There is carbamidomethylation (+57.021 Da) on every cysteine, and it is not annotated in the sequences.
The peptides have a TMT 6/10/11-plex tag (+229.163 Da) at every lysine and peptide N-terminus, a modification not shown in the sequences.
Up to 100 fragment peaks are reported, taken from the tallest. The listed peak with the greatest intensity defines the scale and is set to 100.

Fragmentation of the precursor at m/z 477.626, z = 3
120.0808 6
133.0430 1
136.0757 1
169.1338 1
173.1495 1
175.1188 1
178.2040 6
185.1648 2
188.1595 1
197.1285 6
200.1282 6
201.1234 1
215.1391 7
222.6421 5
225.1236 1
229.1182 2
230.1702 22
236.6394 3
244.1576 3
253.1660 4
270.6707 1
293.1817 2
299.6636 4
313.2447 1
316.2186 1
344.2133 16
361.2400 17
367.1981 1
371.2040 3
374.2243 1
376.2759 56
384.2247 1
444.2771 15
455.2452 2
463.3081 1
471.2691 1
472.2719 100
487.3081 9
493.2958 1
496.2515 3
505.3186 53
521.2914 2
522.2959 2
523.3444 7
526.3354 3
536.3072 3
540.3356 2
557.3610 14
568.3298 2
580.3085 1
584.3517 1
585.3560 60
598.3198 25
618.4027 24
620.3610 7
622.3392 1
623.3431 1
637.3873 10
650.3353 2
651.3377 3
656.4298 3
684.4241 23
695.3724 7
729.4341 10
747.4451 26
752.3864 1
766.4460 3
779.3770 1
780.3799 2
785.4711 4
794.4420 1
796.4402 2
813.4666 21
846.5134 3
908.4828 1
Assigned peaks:
mz,ion
472.27,b2
585.36,b3
376.28,y1
505.32,y2
747.45,y4
618.40,y3
684.42,b4
230.17,tag ion
813.47,b5
344.21,b1
444.28,a2
557.36,a3
729.43,y4-H2O
487.31,y2-H2O
253.17,y2²⁺
785.47,a5
656.43,a4
846.51,y5
244.16,y2-H2O²⁺
568.33,b3-NH3
455.25,b2-NH3
229.12,internal-VE
796.44,b5-NH3
316.22,a1
374.22,y4²⁺
201.12,internal-VE-CO
Rank 1: NQLVEIEK
Posterior probability: 99%
Elemental formula: C58[13C]8H113N13[15N]2O19
Monoisotopic mass: 1429.8546 Da
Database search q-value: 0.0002
Protein's organism: Mus musculus
Observed mass: 1429.856 Da

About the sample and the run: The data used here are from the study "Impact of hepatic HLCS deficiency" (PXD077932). The origin of the sample is Mus musculus. The sample: run type: fraction series; material: liver; genotype: Hlcs floxed; time: 24 h fasted; tmt mix: eGFP-injected control and iCre-injected Hlcs liver knockout; fraction: 2. Proteolysis: trypsin. Acquired on Orbitrap Fusion Lumos with HCD.